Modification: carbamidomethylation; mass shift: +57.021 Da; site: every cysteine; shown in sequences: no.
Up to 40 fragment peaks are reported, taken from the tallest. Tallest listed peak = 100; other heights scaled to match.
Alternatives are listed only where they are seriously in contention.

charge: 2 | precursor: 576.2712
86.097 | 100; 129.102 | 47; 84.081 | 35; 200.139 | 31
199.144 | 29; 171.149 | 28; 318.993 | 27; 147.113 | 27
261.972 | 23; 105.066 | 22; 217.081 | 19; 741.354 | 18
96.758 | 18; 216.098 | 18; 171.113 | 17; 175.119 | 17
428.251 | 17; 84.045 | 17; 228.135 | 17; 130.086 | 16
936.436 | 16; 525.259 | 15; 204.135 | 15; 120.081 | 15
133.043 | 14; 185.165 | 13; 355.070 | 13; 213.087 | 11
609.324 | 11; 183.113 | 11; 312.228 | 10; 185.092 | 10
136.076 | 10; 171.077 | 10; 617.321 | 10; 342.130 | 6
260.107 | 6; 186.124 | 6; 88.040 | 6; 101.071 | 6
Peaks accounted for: 175.119 is y1 +R | 617.321 is y5 | 936.436 is y8 +GFD | 216.098 is b2 +SQ | 84.045 is Imm-E-H2O | 86.097 is Imm-L/I | 88.040 is Imm-D | 101.071 is Imm-Q | 120.081 is Imm-F
Best candidate: SQGFDAEIER, 90%
PTMs: none; Monoisotopic mass: 1150.5255 Da; Error: +2.1 ppm; Matched intensity: 27%; Backbone bonds with an ion: 3 of 9; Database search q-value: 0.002; From protein: Signal recognition particle 19 kDa protein (TRIADDRAFT_22815, B3RS35); Protein positions: 55-64; Residues the ladder does not order: S1-Q2, G3-D5, A6-E9

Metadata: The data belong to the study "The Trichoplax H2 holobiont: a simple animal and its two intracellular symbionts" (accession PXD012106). Species sampled: Trichoplax sp. H2. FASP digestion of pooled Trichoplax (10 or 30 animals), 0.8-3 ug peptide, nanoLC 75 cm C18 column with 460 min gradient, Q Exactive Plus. Experimental condition: material: whole animals. Enzyme used for proteolysis: trypsin. These are HCD spectra.